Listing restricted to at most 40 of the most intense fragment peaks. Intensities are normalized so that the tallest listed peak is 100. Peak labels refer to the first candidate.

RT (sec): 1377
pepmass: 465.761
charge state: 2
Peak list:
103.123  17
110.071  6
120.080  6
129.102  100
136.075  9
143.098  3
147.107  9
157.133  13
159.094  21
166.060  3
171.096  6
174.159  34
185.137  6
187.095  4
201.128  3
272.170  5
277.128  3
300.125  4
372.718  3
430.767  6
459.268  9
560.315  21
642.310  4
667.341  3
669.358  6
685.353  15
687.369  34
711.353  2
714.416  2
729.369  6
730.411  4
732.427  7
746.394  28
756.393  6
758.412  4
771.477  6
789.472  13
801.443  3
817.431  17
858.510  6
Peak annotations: 459.27 y(4) | 560.32 y(5) | 746.39 y(6) | 817.43 y(7) | 729.37 y(6)-NH3 | 157.13 a(2) | 159.09 imm W
Match: LAWTNVAR (99%)
Elemental formula: C42H67N13O11
Explained intensity: 25%
Cleavages seen: 4 of 7
Precursor neutral mass: 929.507 Da
Order taken from the database: N5-R8

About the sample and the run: Proteins were proteolysed with trypsin.